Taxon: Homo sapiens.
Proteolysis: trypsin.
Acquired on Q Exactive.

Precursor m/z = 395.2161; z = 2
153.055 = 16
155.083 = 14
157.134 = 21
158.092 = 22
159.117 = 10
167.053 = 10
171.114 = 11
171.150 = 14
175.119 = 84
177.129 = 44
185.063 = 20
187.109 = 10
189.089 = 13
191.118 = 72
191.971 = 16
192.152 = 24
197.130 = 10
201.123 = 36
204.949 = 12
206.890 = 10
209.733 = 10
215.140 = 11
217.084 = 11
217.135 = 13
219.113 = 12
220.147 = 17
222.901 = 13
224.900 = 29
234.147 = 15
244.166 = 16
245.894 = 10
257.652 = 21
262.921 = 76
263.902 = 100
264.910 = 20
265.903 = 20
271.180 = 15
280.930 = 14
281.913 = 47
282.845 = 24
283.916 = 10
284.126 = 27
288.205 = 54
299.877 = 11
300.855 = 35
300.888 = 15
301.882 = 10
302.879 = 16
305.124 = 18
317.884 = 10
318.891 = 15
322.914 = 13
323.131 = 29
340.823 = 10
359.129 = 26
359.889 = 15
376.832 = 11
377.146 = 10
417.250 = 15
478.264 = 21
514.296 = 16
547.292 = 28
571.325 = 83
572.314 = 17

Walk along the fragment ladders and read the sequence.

Neutral precursor mass: 788.418 Da, from m/z 395.2161 at charge 2+.

y series, read from the C-terminus, starting from water plus a proton (19.018):
y1 175.119: +156.101 = R
y2 288.205: +113.086 = L/I
y3 417.250: +129.045 = E
y4 514.296: +97.046 = P
y5 571.325: +57.029 = G
MH+ minus the last y ion: 218.10 = a gap that fits A + F (order open)

The steps fix (218.10 Da)GPELR, where a mass stands for residues that they leave open. Any L could be I.

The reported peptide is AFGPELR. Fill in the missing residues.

AF accounts for the 218.10 gap (calc. 218.106).
Its calculated mass is 788.418 Da, and the precursor gives 788.418.

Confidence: confident
Ions assigned:
175.119: y_1
571.325: y_5
191.118: a_2
288.205: y_2
284.126: int(GPE)
158.092: y_1-NH3
257.652: y_4^2
514.296: y_4
417.250: y_3
271.180: y_2-NH3
219.113: b_2